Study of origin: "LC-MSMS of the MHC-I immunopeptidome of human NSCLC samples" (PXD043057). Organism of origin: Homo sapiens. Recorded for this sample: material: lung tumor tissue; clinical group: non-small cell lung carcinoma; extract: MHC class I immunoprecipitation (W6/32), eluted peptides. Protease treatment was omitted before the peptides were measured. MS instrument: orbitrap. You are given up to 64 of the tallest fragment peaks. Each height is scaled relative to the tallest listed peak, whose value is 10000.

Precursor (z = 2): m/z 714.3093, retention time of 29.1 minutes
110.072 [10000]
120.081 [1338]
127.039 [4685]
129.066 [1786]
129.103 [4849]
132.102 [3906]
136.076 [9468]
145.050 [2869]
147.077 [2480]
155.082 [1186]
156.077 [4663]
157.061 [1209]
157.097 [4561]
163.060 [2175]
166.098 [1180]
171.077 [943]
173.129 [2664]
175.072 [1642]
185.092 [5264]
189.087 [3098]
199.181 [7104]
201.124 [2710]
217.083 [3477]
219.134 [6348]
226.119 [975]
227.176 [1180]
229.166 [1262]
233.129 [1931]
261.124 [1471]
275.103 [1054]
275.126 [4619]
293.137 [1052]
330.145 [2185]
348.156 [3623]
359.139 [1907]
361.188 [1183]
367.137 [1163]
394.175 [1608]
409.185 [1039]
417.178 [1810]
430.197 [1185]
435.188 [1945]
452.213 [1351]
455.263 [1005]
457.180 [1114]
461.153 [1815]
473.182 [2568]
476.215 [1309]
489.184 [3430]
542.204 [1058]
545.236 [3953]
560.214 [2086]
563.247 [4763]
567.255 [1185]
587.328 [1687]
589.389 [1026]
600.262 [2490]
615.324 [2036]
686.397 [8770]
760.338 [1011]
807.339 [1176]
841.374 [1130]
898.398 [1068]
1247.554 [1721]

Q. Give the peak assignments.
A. 132.102 -> y1; 219.134 -> y2; 185.092 -> b2; 348.156 -> b3; 435.188 -> b4; 563.247 -> b5; 807.339 -> b7; 201.124 -> y2-H2O; 330.145 -> b3-H2O; 417.178 -> b4-H2O; 545.236 -> b5-H2O; 157.097 -> a2; 359.139 -> int. PM(+15.99)N; 473.182 -> int. PM(+15.99)NN; 476.215 -> int. PYSQ; 560.214 -> int. PM(+15.99)NNS; 136.076 -> immonium Y

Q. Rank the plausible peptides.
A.
  SPYSQPM(+15.99)NNSSSL [99%]